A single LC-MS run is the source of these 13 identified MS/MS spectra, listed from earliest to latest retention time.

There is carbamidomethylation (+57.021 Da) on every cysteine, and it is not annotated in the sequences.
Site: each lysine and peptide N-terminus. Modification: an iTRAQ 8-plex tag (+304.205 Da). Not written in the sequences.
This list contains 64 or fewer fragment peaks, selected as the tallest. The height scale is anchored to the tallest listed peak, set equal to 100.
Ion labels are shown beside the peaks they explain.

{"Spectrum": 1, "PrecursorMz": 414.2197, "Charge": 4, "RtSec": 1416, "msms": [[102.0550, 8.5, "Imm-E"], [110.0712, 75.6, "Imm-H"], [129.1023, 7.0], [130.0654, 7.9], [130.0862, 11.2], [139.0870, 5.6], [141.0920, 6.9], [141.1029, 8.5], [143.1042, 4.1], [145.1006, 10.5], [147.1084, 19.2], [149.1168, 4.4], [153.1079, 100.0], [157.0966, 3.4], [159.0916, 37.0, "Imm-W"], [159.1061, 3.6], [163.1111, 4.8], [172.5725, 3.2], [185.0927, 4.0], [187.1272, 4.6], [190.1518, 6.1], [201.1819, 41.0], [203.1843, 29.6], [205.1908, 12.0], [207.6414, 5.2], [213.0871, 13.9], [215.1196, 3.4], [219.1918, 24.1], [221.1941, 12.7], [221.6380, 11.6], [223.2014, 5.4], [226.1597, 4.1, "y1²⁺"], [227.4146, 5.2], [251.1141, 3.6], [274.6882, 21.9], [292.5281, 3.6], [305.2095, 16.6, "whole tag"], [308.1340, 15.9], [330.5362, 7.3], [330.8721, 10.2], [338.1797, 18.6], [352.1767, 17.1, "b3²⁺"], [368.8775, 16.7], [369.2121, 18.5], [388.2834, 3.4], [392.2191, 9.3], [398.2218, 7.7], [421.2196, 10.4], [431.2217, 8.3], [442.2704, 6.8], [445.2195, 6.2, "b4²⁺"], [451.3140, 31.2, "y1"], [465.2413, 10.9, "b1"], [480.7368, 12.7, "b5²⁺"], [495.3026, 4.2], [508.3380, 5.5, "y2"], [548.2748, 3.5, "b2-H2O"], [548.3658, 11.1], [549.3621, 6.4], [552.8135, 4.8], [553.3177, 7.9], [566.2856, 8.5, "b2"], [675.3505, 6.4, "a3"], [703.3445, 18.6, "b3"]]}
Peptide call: CTHWAEGGK
Certainty: 0.99
PTMs: only the fixed ones
Share of listed intensity explained: 31%
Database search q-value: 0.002
Order not fixed by the main ion series: E6-G7

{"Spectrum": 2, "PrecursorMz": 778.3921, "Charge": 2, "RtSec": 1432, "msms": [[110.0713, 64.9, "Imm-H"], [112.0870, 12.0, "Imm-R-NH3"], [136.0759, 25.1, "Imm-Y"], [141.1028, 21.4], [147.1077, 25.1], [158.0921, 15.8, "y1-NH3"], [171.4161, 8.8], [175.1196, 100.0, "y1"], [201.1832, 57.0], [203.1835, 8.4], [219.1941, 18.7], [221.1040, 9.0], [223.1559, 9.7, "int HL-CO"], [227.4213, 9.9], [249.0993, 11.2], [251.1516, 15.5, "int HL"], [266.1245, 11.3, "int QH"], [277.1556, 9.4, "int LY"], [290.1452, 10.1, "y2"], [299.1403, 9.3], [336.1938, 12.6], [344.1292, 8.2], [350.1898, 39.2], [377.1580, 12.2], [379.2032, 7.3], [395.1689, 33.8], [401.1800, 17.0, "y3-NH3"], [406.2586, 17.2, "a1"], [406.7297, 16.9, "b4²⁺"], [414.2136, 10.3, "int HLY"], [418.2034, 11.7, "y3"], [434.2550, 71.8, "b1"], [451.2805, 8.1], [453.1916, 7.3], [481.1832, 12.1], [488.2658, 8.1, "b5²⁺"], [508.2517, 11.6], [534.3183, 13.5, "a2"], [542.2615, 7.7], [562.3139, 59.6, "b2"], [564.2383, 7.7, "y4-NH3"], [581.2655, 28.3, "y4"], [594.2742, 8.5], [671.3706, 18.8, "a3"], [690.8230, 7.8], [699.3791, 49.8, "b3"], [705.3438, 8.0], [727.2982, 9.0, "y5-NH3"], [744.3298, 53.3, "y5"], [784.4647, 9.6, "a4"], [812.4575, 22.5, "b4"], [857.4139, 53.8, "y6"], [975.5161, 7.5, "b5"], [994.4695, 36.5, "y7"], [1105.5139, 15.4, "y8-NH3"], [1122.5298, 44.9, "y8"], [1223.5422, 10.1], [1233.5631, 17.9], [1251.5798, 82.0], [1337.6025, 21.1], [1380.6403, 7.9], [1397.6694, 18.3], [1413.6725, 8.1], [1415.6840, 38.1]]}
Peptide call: EQHLYYQDR
Certainty: 0.99
PTMs: only the fixed ones
Share of listed intensity explained: 60%
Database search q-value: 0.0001
Order not fixed by the main ion series: none

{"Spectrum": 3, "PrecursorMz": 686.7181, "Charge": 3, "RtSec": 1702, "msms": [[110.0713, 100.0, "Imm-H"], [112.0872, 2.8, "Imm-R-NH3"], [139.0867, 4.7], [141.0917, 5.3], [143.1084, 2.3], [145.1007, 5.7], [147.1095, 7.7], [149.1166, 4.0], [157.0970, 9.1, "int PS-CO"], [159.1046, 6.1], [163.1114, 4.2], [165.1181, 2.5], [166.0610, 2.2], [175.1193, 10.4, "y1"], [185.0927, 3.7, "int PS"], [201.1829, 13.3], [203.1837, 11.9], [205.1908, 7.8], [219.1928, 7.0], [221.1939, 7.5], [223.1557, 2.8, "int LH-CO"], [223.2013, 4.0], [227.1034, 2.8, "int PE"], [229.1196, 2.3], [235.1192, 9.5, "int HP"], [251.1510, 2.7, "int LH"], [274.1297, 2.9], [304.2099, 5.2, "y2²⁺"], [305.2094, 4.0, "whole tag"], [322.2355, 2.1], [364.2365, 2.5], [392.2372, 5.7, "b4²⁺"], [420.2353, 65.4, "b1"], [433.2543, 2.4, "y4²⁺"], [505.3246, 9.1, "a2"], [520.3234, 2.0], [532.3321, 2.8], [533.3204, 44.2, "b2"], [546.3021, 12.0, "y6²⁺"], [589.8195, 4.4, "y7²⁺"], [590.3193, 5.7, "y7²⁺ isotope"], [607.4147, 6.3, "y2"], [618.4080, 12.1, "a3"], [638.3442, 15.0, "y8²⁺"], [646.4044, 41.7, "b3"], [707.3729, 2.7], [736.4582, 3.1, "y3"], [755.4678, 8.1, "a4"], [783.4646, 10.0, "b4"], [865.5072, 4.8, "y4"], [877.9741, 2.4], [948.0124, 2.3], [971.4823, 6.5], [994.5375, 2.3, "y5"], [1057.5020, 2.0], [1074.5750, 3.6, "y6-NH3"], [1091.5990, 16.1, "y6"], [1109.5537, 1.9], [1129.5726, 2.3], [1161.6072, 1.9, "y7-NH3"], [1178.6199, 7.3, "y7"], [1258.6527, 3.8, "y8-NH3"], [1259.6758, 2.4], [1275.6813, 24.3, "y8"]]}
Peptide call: DLLHPSPEEEKR
Certainty: 0.99
PTMs: only the fixed ones
Share of listed intensity explained: 78%
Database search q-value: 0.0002
Order not fixed by the main ion series: none

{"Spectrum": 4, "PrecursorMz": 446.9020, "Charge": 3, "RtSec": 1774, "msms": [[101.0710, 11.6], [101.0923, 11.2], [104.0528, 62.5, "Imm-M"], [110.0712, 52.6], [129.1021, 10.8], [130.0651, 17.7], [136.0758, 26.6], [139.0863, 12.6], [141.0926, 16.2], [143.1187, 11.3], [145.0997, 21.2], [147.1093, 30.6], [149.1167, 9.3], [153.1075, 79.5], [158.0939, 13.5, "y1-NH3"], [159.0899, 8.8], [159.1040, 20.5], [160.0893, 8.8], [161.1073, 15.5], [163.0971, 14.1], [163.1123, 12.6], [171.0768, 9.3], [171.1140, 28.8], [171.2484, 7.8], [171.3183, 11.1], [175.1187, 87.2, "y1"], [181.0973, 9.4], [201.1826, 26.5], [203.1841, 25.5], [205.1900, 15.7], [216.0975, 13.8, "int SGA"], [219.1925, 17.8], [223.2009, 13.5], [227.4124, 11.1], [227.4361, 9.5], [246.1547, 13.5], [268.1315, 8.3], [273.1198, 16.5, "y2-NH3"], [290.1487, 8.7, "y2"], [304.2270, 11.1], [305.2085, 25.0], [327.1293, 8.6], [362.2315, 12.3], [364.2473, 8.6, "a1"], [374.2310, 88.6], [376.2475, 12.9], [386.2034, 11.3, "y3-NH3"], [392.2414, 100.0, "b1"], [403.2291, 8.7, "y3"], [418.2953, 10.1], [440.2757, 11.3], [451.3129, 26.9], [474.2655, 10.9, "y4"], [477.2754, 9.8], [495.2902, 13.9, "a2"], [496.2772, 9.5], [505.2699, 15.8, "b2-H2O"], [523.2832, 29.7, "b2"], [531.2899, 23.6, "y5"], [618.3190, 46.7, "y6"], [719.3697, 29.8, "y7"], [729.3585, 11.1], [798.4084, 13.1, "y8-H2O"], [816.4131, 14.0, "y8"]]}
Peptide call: SMPTSGALDR
Certainty: 0.99
PTMs: only the fixed ones
Share of listed intensity explained: 39%
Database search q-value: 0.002
Order not fixed by the main ion series: none

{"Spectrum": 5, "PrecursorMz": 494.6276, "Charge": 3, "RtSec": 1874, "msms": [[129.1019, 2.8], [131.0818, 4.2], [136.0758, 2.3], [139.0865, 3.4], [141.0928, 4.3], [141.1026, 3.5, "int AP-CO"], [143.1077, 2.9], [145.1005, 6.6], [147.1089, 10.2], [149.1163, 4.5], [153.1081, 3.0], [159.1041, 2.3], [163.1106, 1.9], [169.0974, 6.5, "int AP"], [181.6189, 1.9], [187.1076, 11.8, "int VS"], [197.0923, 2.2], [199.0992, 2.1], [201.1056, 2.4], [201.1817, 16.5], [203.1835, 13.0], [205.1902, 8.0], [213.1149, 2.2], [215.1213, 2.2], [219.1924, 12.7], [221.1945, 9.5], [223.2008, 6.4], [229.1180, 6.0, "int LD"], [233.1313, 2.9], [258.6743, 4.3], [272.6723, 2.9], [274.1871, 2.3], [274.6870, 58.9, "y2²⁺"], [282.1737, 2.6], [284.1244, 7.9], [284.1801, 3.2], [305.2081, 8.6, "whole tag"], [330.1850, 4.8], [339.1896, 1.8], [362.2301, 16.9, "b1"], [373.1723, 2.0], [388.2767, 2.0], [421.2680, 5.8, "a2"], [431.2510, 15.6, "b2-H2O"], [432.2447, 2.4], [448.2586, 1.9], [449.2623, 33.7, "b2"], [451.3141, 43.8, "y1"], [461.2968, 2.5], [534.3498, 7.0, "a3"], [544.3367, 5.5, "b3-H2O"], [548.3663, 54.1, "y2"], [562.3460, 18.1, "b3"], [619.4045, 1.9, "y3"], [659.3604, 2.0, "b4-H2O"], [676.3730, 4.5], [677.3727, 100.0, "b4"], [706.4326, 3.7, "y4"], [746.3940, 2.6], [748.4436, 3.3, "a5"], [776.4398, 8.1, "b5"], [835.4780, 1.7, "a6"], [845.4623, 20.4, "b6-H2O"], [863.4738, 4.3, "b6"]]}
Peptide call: GSLDVSAPK
Certainty: 0.99
PTMs: only the fixed ones
Share of listed intensity explained: 71%
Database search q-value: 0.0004
Order not fixed by the main ion series: none

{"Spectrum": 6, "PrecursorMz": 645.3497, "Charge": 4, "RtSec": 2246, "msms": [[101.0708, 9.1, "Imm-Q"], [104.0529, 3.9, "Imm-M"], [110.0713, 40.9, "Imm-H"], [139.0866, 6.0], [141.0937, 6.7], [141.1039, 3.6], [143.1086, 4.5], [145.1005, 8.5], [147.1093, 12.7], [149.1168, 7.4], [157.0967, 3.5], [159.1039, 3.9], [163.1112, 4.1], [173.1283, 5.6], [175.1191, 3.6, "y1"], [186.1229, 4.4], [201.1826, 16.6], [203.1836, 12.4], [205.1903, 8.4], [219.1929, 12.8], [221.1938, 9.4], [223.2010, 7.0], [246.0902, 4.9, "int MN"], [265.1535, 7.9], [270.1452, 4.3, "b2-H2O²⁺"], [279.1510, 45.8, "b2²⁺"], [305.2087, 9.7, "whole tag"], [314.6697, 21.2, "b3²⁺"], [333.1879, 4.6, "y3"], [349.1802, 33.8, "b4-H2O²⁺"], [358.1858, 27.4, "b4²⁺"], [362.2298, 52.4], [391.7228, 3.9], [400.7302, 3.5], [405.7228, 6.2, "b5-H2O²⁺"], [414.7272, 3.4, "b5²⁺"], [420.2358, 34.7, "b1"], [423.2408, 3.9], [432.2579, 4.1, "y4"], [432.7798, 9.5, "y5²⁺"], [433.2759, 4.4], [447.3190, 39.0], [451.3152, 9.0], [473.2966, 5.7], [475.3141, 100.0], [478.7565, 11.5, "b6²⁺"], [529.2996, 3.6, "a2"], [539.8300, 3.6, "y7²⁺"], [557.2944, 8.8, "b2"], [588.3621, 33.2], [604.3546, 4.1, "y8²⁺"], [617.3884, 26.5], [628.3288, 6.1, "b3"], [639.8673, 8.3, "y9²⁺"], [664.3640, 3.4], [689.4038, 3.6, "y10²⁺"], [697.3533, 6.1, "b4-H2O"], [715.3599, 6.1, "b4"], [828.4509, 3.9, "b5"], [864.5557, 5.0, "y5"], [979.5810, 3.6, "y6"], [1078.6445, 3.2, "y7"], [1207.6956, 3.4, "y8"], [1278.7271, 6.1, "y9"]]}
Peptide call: DHASIQMNVAEVDKVTGR
Certainty: 0.99
PTMs: only the fixed ones
Share of listed intensity explained: 45%
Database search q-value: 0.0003
Order not fixed by the main ion series: M7-N8, T16-G17

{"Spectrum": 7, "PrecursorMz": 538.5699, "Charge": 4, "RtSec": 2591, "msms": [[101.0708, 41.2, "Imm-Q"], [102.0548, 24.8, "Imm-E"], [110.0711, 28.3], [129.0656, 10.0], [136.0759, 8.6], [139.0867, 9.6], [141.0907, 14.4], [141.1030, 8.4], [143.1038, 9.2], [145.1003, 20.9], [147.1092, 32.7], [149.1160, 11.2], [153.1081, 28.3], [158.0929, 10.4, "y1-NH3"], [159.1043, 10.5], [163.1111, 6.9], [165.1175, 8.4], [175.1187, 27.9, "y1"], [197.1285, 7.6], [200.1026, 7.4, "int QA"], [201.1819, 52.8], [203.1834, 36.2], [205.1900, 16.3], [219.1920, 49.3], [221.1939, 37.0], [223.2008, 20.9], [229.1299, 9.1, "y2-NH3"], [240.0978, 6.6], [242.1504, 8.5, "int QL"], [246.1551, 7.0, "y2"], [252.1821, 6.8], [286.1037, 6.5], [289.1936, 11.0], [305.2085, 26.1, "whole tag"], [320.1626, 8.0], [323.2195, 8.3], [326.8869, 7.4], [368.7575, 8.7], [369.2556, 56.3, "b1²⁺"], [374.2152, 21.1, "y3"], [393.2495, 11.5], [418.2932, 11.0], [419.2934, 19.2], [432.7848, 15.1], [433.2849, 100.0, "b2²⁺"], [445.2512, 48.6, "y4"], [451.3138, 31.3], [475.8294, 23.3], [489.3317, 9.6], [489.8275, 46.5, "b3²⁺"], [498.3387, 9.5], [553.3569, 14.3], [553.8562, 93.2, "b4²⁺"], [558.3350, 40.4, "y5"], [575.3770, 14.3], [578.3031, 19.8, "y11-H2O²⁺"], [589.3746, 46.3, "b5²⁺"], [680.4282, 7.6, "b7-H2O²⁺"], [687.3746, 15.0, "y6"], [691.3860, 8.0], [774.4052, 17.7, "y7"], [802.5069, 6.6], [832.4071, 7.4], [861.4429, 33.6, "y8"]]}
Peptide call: KQLQALSSELAQAR
Certainty: 0.99
PTMs: only the fixed ones
Share of listed intensity explained: 51%
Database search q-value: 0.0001
Protein: Radixin (RDX, A0A452FA94)
Organism: Capra hircus
Order not fixed by the main ion series: none

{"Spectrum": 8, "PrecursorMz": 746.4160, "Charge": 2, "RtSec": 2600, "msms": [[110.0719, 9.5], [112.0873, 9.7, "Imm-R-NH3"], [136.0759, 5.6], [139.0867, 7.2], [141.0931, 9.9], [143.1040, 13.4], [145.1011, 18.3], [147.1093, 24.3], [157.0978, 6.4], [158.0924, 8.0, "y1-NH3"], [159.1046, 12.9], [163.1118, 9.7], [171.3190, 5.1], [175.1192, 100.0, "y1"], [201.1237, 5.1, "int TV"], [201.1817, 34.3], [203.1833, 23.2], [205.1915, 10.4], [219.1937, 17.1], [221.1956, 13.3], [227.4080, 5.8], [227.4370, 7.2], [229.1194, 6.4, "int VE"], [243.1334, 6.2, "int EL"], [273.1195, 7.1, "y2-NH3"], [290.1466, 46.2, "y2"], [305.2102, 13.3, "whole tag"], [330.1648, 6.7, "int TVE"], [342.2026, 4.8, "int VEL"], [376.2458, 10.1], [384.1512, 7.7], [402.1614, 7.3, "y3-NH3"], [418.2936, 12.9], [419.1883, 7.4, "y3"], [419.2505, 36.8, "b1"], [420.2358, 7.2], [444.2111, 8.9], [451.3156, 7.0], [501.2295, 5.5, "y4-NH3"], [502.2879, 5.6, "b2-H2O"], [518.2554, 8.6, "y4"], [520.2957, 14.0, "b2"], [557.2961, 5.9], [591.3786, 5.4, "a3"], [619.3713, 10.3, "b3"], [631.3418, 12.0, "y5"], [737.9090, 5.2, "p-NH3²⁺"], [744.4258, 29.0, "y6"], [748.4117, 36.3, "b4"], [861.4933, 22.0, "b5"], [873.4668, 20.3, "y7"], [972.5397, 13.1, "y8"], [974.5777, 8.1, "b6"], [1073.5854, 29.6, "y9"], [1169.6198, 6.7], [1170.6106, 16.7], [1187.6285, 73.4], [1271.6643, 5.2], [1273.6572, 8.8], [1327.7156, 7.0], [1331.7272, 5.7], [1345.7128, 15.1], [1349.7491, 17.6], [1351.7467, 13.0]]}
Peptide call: NTVELLVEDR
Certainty: 0.99
PTMs: only the fixed ones
Share of listed intensity explained: 51%
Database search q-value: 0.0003
Order not fixed by the main ion series: none

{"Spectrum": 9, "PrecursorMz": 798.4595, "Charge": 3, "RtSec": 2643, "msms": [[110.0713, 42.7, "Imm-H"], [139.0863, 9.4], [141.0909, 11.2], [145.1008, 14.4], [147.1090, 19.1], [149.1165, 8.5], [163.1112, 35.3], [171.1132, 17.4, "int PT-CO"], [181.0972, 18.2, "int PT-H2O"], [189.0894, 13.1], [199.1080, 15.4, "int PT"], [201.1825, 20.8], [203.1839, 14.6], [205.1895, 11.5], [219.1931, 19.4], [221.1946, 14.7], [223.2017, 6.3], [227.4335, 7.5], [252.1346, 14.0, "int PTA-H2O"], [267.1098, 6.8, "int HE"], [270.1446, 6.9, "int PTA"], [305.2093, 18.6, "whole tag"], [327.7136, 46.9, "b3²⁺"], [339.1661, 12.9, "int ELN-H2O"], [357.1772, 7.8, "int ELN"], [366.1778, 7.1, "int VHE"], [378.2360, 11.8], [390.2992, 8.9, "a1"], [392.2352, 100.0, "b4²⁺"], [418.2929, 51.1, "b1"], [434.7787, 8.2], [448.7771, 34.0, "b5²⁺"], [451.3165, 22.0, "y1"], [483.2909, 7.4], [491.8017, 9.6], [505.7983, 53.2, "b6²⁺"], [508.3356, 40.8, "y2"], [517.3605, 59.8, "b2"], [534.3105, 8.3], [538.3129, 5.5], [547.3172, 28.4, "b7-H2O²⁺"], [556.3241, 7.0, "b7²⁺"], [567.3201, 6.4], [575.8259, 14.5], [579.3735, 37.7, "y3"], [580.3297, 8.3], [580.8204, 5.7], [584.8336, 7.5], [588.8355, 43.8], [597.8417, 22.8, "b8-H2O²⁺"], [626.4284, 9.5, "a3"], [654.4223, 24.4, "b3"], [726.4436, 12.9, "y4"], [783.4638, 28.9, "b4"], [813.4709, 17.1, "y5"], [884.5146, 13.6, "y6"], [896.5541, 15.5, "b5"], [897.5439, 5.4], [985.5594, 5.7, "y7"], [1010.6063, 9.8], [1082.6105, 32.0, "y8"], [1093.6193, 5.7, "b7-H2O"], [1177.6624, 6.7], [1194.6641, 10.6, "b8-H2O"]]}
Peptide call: IVHELNTTVPTASFAGK
Certainty: 0.99
PTMs: only the fixed ones
Share of listed intensity explained: 70%
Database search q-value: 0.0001
Protein: Protein MIX23 (MIX23, A0A452E516)
Organism: Capra hircus
Order not fixed by the main ion series: T8-V9

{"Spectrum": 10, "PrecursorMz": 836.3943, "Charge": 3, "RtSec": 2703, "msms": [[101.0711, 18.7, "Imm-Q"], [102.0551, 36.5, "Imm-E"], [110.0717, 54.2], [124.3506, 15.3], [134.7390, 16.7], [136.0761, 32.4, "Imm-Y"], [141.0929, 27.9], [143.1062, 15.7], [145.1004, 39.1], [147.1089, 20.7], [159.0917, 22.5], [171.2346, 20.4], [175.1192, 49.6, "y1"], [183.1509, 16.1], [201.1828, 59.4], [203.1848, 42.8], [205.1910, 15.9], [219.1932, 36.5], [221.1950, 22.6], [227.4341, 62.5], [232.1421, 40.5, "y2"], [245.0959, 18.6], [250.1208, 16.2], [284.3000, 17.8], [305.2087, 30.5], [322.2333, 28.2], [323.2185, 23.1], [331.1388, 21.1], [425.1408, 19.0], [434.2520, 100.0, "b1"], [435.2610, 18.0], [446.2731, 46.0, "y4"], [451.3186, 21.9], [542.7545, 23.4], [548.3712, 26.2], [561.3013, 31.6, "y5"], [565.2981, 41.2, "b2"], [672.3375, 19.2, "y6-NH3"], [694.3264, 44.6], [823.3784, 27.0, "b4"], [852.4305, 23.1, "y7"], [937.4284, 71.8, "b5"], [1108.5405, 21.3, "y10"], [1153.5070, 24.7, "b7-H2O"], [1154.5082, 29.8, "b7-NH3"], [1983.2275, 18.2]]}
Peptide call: EMEENFSVEAANYQDTIGR
Certainty: 0.99
PTMs: only the fixed ones
Share of listed intensity explained: 43%
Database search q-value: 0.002
Protein: Vimentin (VIM, A0A8C2RW95)
Organism: Capra hircus
Order not fixed by the main ion series: F6-E9, A10-N12, Y13-Q14, T16-I17

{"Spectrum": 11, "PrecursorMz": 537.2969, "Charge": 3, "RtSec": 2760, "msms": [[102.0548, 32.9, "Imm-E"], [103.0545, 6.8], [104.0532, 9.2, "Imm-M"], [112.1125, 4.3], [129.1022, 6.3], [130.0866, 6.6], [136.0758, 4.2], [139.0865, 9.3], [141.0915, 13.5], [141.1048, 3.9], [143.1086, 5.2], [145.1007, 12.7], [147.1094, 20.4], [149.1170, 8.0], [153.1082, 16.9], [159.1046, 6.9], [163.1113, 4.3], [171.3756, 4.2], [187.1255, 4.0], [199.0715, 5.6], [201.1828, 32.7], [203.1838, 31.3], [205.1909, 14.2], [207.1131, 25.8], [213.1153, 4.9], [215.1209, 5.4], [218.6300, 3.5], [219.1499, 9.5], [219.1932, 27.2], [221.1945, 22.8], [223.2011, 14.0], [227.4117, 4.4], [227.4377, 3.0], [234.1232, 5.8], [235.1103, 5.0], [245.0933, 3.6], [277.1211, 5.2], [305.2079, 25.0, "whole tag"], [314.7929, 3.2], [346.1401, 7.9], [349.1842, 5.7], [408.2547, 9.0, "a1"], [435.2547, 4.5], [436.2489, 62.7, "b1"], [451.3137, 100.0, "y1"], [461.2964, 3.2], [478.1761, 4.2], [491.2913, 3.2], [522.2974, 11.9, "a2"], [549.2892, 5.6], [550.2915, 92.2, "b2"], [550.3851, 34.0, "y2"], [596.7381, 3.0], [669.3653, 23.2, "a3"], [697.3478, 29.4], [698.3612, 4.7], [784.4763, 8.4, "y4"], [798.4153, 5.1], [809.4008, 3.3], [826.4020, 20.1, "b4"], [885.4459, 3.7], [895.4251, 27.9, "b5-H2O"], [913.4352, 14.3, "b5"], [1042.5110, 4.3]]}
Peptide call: MNFESFVK
Certainty: 0.99
PTMs: only the fixed ones
Share of listed intensity explained: 51%
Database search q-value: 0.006
Order not fixed by the main ion series: F3-E4

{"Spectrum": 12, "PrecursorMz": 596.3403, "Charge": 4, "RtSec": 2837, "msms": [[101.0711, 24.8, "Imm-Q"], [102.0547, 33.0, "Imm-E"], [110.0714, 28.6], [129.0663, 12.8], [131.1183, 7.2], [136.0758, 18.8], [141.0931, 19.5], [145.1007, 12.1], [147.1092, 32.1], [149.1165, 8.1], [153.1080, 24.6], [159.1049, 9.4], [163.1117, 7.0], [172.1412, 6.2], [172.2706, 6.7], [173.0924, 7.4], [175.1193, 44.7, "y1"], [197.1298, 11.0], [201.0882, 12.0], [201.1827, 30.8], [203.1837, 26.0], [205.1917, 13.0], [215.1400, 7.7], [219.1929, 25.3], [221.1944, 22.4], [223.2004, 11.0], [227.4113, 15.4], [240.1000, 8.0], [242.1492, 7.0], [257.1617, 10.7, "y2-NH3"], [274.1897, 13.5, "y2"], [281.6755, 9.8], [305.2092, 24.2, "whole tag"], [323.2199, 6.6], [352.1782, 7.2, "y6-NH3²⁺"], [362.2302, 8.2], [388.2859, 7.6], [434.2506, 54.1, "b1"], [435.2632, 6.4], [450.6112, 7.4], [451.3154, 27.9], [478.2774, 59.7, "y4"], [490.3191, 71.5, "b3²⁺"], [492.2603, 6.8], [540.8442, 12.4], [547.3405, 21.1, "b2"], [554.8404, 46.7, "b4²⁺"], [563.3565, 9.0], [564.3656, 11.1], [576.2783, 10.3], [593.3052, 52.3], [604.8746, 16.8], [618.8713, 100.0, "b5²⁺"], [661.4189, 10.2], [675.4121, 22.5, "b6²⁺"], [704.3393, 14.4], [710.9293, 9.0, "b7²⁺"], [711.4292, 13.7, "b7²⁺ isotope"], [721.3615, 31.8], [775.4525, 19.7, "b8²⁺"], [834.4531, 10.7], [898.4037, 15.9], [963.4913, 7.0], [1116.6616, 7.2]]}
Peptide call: ELKEQLAELQNGFVR
Certainty: 0.99
PTMs: only the fixed ones
Share of listed intensity explained: 46%
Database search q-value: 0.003
Order not fixed by the main ion series: L9-N11, G12-F13

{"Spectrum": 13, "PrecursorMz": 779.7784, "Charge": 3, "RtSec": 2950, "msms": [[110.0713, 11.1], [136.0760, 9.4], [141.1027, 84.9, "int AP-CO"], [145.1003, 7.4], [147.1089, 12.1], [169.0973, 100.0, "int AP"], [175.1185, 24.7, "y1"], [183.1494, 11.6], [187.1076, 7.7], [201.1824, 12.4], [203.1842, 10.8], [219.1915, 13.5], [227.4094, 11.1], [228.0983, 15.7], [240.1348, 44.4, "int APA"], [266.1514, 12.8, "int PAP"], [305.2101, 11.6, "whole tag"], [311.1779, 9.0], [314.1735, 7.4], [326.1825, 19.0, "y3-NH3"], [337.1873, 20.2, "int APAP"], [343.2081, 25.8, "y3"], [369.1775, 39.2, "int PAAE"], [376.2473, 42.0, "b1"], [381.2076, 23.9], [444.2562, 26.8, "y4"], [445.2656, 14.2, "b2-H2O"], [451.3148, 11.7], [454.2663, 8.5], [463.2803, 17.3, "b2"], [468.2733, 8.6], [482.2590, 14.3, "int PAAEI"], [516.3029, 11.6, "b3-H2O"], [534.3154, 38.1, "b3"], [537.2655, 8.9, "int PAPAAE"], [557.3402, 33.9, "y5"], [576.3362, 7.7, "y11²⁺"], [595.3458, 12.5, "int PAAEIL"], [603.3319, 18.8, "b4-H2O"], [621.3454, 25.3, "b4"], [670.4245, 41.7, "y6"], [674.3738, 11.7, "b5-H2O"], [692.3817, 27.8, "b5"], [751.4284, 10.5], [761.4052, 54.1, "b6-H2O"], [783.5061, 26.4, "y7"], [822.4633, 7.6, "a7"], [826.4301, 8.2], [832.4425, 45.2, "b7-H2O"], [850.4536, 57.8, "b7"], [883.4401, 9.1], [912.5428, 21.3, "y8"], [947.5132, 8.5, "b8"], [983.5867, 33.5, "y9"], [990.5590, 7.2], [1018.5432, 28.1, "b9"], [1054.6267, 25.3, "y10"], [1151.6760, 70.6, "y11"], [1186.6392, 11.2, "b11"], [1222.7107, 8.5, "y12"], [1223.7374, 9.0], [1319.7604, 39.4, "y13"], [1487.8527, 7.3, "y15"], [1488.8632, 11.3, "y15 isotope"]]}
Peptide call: ASASASAPAPAPAAEILLTPAR
Certainty: 0.90
PTMs: only the fixed ones
Share of listed intensity explained: 83%
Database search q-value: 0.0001
Protein: Integral membrane protein 2 (ITM2C, A0A452FAP6)
Organism: Capra hircus
Order not fixed by the main ion series: S6-A7, P20-A21

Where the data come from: The biological source of the sample is Capra hircus. Protein cleavage by trypsin. Instrument | Q Exactive HF.